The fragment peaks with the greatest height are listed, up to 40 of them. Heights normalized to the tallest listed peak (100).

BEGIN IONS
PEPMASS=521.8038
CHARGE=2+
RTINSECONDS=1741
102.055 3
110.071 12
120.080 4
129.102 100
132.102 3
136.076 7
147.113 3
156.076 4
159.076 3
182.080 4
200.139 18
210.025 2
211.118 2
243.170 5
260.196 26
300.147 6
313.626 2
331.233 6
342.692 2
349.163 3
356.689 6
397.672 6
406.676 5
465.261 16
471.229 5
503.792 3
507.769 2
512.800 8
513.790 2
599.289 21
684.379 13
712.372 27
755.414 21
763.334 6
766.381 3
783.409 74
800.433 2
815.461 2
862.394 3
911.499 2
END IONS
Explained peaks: 132.102 y(1) +L; 260.196 y(2) +K; 331.233 y(3) +A; 815.461 y(8); 471.229 b(5); 599.289 b(6) +Q; 300.147 b(6)++; 712.372 b(7) +L; 356.689 b(7)++; 783.409 b(8) +A; 911.499 b(9) +K; 243.170 y(2)-NH3; 211.118 b(2)-NH3; 766.381 b(8)-NH3; 684.379 a(7); 755.414 a(8); 512.800 prec-H2O++; 200.139 internal-AK; 102.055 imm E
Best match: ARGGEQLAKL
Probability: 0.99
Modifications: none | Formula: C44H79N15O14 | Precursor mass error: -0.0 ppm | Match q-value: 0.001 | From protein: V-type proton ATPase subunit D (ATP6V1D, Q9Y5K8) | Residues: 125-134 | Protein's organism: Homo sapiens | Stretches of unproven order: A1-R2, G3-E5

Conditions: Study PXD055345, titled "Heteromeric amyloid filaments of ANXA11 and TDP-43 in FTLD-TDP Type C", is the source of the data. Species: Homo sapiens. Sample conditions: material: prefrontal cortex, sarkosyl-insoluble filament extract; clinical group: FTLD-TDP type C; extract: sarkosyl-insoluble, chymotrypsin digest; fraction: 1. Peptides were produced with chymotrypsin as the protease. Spectra were acquired by HCD fragmentation; the instrument was Q Exactive Plus.